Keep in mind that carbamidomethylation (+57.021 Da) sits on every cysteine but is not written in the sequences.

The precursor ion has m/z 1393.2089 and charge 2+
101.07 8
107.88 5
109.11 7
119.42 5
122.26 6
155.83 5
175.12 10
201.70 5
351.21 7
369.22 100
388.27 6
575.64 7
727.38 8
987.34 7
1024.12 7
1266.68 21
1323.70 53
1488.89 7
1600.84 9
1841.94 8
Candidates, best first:
- TTQQDVASLLEEFGPIESINMIPPR | 0.90
Modified residues: none
Theoretical neutral mass: 2784.4004 Da
Precursor mass error: +1.0 ppm
Intensity explained: 74%
Cleavages seen: 6 of 24
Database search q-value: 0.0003
Protein match: SR-related and CTD-associated factor 4 (SCAF4, O95104)
Taxon: Homo sapiens
Neutral mass: 2784.403 Da
Residues whose order the peaks leave open: T1-L9, L10-F13, P15-I19, N20-I22
Fragment matches:
| m/z | ion |
|---|---|
| 101.07 | imm(Q) |
| 175.12 | y1 |
| 351.21 | y3-H2O |
| 369.22 | y3 |
| 727.38 | y6 |
| 1266.68 | y11 |
| 1323.70 | y12 |
| 1841.94 | y16 |

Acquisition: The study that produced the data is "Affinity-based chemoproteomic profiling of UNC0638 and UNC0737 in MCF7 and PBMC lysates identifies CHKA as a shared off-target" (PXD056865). Sampled organism(s): Homo sapiens. Sample details: strain: MCF7; material: whole cell lysate; extract: affinity pull-down on immobilised UNC0965 (biotinylated UNC0638). The protease used was trypsin. Acquisition was done on Q Exactive. Charge deconvolution was applied to those fragments whose charge was readable.